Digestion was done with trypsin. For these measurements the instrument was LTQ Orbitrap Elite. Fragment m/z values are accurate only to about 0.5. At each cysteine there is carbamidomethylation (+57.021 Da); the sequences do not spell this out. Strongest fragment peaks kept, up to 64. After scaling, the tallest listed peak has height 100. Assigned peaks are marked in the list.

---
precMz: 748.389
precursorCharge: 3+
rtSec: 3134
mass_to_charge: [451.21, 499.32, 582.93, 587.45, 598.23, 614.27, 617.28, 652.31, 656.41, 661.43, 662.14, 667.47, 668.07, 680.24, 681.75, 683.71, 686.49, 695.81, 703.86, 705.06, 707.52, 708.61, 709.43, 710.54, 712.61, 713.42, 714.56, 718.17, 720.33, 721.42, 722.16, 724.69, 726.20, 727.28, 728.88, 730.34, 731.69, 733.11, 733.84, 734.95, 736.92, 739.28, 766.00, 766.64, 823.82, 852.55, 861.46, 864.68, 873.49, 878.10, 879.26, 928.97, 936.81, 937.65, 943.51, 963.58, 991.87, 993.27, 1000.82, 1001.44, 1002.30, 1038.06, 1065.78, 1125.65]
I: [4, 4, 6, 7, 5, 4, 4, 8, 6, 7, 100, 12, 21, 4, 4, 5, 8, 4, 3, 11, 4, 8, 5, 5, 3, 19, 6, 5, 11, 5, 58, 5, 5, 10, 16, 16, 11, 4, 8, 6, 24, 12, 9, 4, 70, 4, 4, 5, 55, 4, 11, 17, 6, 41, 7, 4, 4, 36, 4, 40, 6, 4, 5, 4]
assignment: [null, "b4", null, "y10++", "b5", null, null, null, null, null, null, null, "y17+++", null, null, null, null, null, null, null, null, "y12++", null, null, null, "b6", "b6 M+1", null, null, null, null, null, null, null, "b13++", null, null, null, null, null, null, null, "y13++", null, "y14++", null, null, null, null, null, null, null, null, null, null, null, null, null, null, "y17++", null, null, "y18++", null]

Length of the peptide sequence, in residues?
19 amino acid residues.

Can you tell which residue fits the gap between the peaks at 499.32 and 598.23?
The observed gap, 98.91, agrees with the residue mass of valine (V), 99.07.

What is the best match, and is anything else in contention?
1. LEQQVDDLEGSLEQEKKVR (confidence 99%)